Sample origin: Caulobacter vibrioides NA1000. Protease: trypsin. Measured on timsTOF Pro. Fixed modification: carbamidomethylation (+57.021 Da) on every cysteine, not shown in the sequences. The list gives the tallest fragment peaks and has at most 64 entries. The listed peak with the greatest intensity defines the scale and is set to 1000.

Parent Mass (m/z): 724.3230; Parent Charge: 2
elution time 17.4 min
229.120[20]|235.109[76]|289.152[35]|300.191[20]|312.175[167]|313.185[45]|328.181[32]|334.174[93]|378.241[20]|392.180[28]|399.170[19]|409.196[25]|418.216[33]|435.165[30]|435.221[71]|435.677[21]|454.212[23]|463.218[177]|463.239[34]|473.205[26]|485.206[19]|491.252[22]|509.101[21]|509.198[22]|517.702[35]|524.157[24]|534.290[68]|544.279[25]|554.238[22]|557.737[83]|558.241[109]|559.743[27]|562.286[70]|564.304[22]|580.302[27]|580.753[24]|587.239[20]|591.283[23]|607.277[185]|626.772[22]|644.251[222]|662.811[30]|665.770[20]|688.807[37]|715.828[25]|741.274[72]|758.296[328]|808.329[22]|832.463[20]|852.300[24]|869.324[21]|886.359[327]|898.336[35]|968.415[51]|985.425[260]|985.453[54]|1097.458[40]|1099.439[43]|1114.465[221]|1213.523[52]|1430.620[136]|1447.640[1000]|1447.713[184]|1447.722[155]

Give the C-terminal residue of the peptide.
Arginine, symbol R.

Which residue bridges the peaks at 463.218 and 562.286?
The step is 99.068; valine (V) has residue mass 99.068 and matches it.

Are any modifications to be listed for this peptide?
Negative.

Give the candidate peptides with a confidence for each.
1. AYVEVQNGCDHR - firm, 99%

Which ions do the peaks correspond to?
1447.640 [prec], 758.296 [y6], 886.359 [y7], 985.425 [y8], 644.251 [y5], 1114.465 [y9], 607.277 [y10^2], 463.218 [b4], 312.175 [y2], 558.241 [y9^2 M+1], 334.174 [b3], 557.737 [y9^2], 235.109 [b2], 741.274 [y6-17], 435.221 [a4], 562.286 [b5], 534.290 [a5], 1213.523 [y10], 968.415 [y8-17], 1097.458 [y9-17], 688.807 [y11^2], 435.165 [y7-17^2], 392.180 [YVE internal], 409.196 [y3-18], 544.279 [b5-18], 491.252 [YVEV internal], 869.324 [y7-17], 229.120 [VE internal], 587.239 [y4]